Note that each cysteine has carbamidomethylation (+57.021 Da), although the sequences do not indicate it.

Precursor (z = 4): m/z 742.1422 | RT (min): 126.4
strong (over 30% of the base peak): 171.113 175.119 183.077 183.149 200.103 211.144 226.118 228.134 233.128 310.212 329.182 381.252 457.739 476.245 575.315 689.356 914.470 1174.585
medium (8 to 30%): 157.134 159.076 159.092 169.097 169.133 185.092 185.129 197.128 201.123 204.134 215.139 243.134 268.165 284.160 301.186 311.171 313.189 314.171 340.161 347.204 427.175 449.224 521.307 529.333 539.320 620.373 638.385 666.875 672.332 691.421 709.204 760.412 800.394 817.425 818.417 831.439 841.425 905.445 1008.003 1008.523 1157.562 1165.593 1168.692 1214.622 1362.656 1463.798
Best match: VAGTPIVALESTIITHGMPYPQNVETAR (firm)
PTMs: none
Chemical formula: C131H213N35O41S
Mass error: +0.6 ppm
Cleavages seen: 14 of 27
Protein: Pseudouridine-5'-phosphate glycosidase (psuG, Q5LRR4)
Organism: Ruegeria pomeroyi
Precursor neutral mass: 2964.540 Da
Fragment annotation: AL-CO internal = 157.134; GT internal = 159.076; b2 = 171.113; y1 = 175.119; PI-CO internal = 183.149; AL internal = 185.129; TI-H2O internal = 197.128; PI internal = 211.144; TI internal = 215.139; PQ internal = 226.118; b3 = 228.134; LE internal = 243.134; a4 = 301.186; PIV internal = 310.212; b4-H2O = 311.171; ALE internal = 314.171; b4 = 329.182; PQN internal = 340.161; y3 = 347.204; PIVA internal = 381.252; THGM internal = 427.175; y8-NH3²⁺ = 449.224; y8²⁺ = 457.739; y4 = 476.245; b6-H2O = 521.307; b6 = 539.320; y5 = 575.315; b7-H2O = 620.373; b7 = 638.385; y18³⁺ = 672.332; y6 = 689.356; b8-H2O = 691.421; y7-NH3 = 800.394; y16-NH3²⁺ = 905.445; y8 = 914.470; y18²⁺ = 1008.003; y10-NH3 = 1157.562; y10 = 1174.585; y12 = 1362.656

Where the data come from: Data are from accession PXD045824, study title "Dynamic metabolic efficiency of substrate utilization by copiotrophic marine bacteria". The study's record names Alteromonas macleodii and Ruegeria pomeroyi DSS-3. Sample conditions: strain: DSS-3; material: cells; medium: acetate. The protease used was trypsin. Spectra from Orbitrap Fusion.